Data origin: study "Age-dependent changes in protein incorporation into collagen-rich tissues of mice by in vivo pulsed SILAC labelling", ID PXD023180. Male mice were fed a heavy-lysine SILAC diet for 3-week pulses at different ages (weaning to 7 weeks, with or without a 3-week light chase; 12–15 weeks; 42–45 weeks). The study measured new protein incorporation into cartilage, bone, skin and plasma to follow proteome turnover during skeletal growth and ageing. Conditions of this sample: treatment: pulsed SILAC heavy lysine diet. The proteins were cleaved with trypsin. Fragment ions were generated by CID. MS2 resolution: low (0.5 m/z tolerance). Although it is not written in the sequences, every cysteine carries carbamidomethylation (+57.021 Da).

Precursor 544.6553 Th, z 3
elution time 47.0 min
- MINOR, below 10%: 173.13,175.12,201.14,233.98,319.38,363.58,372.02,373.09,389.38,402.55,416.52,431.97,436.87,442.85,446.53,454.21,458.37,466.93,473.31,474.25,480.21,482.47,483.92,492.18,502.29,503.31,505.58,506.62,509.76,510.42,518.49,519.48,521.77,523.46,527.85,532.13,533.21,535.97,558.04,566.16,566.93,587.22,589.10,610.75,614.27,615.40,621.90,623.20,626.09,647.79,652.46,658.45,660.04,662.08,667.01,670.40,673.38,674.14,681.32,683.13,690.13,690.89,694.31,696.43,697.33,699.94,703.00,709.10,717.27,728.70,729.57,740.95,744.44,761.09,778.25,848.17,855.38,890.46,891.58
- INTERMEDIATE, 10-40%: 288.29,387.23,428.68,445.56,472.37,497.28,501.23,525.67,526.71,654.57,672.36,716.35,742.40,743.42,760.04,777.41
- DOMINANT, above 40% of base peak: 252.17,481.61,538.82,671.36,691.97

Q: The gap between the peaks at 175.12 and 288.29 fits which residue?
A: Between the peaks lies a gap of 113.17, matching leucine or isoleucine (L/I), for which the residue mass is 113.08.

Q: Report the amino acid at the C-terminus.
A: The residue is arginine (R).

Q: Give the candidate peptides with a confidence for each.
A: SVANLEYLKNVLLR
Est. probability: 0.85

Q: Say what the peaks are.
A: 175.12 (y1); 288.29 (y2); 372.02 (y6^2 or b4); 428.68 (y7^2); 509.76 (b9^2 or y8^2); 538.82 (prec-H2O^3); 614.27 (b6 or y5); 742.40 (y6); 777.41 (b7); 778.25 (b7+i); 890.46 (b8)

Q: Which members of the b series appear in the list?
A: b7 and b8.